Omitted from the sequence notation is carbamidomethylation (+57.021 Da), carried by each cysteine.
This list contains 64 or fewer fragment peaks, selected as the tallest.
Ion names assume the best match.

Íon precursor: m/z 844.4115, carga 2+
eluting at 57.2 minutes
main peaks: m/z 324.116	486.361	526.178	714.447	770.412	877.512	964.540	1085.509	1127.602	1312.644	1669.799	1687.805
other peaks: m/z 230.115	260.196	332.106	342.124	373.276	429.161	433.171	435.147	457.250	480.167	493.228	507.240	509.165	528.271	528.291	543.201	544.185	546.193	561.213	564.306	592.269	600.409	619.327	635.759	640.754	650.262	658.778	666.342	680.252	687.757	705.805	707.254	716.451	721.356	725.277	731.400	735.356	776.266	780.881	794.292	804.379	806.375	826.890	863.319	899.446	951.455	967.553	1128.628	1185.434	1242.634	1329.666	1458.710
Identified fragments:
230.115  b2
260.196  y2
332.106  int. ESD
342.124  b3-NH3
373.276  y3
429.161  b4-NH3
486.361  y4
543.201  b5-H2O
544.185  b5-NH3
561.213  b5
564.306  y9 2+
600.409  y5
707.254  b6-NH3
714.447  y6
794.292  b7-NH3
877.512  y7
964.540  y8
1127.602  y9
1185.434  b10-NH3
1242.634  y10
1312.644  y11-NH3
1329.666  y11
1458.710  y12
1687.805  precursor
Matches:
* QTESDYSYNNLILK, almost certain, 99%
Modifications: none
Molecular formula: C74H114N18O27
Monoisotopic mass: 1686.8101 Da
Mass error: -1.0 ppm
Cleavages seen: 11 of 13
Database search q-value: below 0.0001
Protein: UDP-glucose ceramide glucosyltransferase-like 1 (UGGT2, A0AAA9RVW3)
Residues: 77-90
Taxon: Bos taurus
Neutral mass: 1686.808 Da
Order not shown by the fragments: Q1-T2, L13-K14

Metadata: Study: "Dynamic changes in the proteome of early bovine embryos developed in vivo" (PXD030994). The sample was sourced from Bos taurus. Conditions of this sample: strain: Holstein (donor dams); material: pooled embryos; setting: developed in vivo; time: 8-12 cell stage. Peptides were produced with trypsin as the protease. Spectra from timsTOF Pro.